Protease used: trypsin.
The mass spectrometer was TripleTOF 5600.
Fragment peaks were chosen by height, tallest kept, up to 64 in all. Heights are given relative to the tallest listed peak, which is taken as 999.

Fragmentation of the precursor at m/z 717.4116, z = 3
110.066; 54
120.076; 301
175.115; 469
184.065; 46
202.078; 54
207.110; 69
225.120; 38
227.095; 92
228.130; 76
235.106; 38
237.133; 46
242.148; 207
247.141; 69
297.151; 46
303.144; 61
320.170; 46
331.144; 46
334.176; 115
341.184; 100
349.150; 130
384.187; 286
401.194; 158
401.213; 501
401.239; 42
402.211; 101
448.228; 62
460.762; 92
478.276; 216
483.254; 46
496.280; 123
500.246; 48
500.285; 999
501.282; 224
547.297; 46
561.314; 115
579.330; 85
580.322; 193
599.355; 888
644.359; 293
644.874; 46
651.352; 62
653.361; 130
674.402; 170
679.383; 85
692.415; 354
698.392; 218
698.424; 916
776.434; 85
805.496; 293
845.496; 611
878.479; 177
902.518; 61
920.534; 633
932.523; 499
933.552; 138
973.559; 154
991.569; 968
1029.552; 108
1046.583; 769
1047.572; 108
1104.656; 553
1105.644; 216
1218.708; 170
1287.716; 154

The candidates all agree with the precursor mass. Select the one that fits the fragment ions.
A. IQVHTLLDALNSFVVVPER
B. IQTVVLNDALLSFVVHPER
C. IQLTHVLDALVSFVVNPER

A

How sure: very strong
Peak identities: 401.21 (y3), 500.29 (y4), 599.36 (y5), 698.42 (y6), 845.50 (y7), 932.52 (y8), 1046.58 (y9), 580.32 (y10^2+), 242.15 (b2), 478.28 (b4), 579.33 (b5), 692.42 (b6), 805.50 (b7), 920.53 (b8), 460.76 (b8^2+), 991.57 (b9), 496.28 (b9^2+), 1104.66 (b10), 1218.71 (b11), 653.36 (b12^2+), 776.43 (b14^2+), 384.19 (y3-17), 483.25 (y4-17), 1029.55 (y9-17), 225.12 (b2-17), 561.31 (b5-18), 674.40 (b6-18), 902.52 (b8-18), 973.56 (b9-18), 1287.72 (b12-18), 644.36 (b12-18^2+), 331.14 (internal-NSF-18), 334.18 (internal-SFV), 349.15 (internal-NSF)